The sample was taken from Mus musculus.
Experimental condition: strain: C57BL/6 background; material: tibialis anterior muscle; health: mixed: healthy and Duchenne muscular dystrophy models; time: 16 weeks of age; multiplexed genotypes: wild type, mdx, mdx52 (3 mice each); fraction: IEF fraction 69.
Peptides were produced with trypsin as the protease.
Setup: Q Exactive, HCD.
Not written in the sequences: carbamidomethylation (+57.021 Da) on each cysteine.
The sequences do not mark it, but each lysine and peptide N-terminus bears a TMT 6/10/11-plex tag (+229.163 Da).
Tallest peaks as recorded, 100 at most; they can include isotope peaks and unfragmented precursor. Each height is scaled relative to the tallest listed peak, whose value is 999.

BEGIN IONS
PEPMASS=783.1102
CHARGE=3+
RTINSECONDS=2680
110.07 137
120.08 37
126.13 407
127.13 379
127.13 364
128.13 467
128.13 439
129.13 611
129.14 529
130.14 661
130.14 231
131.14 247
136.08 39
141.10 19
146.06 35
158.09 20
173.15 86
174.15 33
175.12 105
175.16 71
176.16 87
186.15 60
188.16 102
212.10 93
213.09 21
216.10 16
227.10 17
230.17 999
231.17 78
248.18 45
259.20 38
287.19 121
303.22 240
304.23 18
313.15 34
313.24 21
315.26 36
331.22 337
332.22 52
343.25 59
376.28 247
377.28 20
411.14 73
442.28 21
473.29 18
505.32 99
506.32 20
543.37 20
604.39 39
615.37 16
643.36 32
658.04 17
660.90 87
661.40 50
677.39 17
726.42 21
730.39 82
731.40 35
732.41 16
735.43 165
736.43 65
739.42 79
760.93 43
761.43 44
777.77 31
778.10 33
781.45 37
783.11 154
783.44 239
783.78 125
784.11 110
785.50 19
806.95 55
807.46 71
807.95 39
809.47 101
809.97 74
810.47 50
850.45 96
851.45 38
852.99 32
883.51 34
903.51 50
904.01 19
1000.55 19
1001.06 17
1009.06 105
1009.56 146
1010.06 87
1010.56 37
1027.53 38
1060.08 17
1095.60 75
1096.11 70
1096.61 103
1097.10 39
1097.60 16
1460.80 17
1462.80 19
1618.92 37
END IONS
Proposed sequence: TPNTSPAELKDMVEK, probability 0.99
PTMs: only the fixed ones | Chemical formula: C94[13C]12H178N21[15N]3O32S | Calculated monoisotopic mass: 2346.3073 Da | Mass error: +0.6 ppm | Cleavages seen: 10 of 14 | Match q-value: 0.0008 | Protein: Vitamin D-binding protein (Gc, P21614) | Organism: Mus musculus
Ion assignments: 126.13 is tag reporter; 127.13 is tag reporter; 127.13 is tag reporter; 128.13 is tag reporter; 128.13 is tag reporter; 129.13 is tag reporter; 129.14 is tag reporter; 130.14 is tag reporter; 130.14 is tag reporter; 131.14 is tag reporter; 230.17 is cleaved tag; 231.17 is cleaved tag 13C; 303.22 is a1; 304.23 is a1 13C; 313.15 is internal-PNT; 331.22 is b1; 332.22 is b1 13C; 376.28 is y1; 377.28 is y1 13C; 505.32 is y2; 506.32 is y2 13C; 604.39 is y3; 615.37 is a4; 643.36 is b4; 660.90 is y7 2+; 661.40 is y7 2+ 13C; 730.39 is b5; 731.40 is b5 13C; 732.41 is b5 13C2; 735.43 is y4; 736.43 is y4 13C; 783.11 is precursor 3+; 783.44 is precursor 3+ 13C; 783.78 is precursor 3+ 13C2; 784.11 is precursor 3+ 13C3; 806.95 is b11 2+; 807.46 is b11 2+ 13C; 807.95 is b11 2+ 13C2; 809.47 is y10 2+; 809.97 is y10 2+ 13C; 810.47 is y10 2+ 13C2; 850.45 is y5; 851.45 is y5 13C; 852.99 is y11 2+; 883.51 is internal-PAELKD; 903.51 is y12 2+; 904.01 is y12 2+ 13C; 1000.55 is y14-NH3 2+; 1009.06 is y14 2+; 1009.56 is y14 2+ 13C; 1010.06 is y14 2+ 13C2; 1010.56 is y14 2+ 13C3; 1027.53 is b8